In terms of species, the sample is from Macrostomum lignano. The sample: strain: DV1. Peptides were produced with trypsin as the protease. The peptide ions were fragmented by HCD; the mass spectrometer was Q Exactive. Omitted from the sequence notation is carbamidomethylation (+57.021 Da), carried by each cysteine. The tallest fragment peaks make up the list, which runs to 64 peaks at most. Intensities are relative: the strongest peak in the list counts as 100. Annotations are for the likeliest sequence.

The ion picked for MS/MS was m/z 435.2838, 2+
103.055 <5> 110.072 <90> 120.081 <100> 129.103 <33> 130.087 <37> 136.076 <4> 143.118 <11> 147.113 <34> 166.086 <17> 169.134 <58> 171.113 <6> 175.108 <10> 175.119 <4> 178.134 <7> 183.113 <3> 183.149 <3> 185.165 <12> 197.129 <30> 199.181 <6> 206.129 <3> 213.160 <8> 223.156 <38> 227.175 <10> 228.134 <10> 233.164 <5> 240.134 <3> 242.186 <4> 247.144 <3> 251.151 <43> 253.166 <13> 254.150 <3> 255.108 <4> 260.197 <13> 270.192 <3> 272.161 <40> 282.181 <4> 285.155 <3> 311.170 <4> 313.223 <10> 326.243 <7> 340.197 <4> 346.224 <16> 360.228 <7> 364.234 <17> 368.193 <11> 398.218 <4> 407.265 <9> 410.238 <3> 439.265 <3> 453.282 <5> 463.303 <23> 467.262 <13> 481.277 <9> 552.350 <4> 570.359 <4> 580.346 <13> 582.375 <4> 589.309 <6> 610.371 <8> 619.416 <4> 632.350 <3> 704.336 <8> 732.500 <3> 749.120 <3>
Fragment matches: y1 = 147.113, y2 = 260.197, y3 = 407.265, y5 = 619.416, y6 = 732.500, b2 = 251.151, b3 = 364.234, b4 = 463.303, b5 = 610.371, y1-H2O = 129.103, y1-NH3 = 130.087, y2-H2O = 242.186, b3-H2O = 346.224, a2 = 223.156, a5 = 582.375, internal LV-CO = 185.165, internal LL-CO = 199.181, internal LV = 213.160, internal LL = 227.175, internal VF = 247.144, internal LLV = 326.243, internal LVF = 360.228, imm(H) = 110.072, imm(F) = 120.081
Ranking:
- HLLVFLK	near certain
PTMs: none
Chemical formula: C44H72N10O8
Calculated monoisotopic mass: 868.5535 Da
Mass error: -0.5 ppm
Share of listed intensity explained: 60%
Backbone bonds with an ion: 6 of 6
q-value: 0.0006
Measured neutral mass: 868.553 Da
Order not shown by the fragments: none